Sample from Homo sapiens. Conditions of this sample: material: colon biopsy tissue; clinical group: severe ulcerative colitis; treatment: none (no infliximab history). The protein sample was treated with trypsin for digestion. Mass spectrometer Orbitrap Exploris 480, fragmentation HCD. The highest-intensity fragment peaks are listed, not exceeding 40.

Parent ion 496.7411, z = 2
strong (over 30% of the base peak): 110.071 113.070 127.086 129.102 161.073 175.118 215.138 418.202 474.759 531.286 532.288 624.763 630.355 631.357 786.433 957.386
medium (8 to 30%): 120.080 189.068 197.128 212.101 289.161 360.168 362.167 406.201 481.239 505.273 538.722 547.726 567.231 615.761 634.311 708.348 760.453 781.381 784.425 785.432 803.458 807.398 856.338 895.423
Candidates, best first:
#1 PNFEVGSSR, high
Formula: C42H65N13O15
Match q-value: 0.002
Protein: Anamorsin (CIAPIN1, Q6FI81)
Location: 164-172
Observed mass: 991.468 Da
Fragment matches: 120.08 -> imm(F), 175.12 -> y1+, 212.10 -> b2+, 406.20 -> y4+, 505.27 -> y5+, 634.31 -> y6+, 781.38 -> y7+, 895.42 -> y8+